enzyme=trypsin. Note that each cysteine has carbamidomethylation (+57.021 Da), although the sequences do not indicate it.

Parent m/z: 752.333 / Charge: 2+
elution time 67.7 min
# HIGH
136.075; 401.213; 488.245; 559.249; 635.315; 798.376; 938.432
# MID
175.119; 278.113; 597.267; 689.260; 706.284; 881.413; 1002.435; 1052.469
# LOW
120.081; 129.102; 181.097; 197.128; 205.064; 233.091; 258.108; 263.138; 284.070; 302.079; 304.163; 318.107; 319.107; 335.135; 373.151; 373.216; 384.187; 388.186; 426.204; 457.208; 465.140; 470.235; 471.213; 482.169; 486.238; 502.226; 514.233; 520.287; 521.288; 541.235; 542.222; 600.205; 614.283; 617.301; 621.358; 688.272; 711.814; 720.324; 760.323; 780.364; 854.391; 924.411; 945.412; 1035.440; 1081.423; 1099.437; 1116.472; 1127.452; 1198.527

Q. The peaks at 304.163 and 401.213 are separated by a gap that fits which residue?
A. The two peaks differ by 97.050; this matches proline (P), residue mass 97.053.

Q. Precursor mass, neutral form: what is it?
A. From (m/z − 1.00728) × 2 we get 1502.651 Da.

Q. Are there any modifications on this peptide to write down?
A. Reportable modification: yes; cyclisation to pyroglutamate on the N-terminus and oxidation on M6.

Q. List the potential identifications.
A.
- (pyro)-QLYNGM(ox)YFSPER	99%

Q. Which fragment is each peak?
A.
120.081	imm F
136.075	imm Y
175.119	y1
197.128	a2
205.064	internal GM(ox)
278.113	internal YN
304.163	y2
319.107	internal NGM(ox)
335.135	internal YNG
384.187	y3-NH3
388.186	b3
401.213	y3
470.235	y4-H2O
471.213	y4-NH3
482.169	internal YNGM(ox)
488.245	y4
502.226	b4
541.235	b5-H2O
542.222	b5-NH3
559.249	b5
617.301	y5-H2O
635.315	y5
688.272	b6-H2O
689.260	b6-NH3
706.284	b6
780.364	y6-H2O
798.376	y6
881.413	y7-CH4SO
938.432	y8-CH4SO
945.412	y7
1002.435	y8
1099.437	y9-NH3
1116.472	y9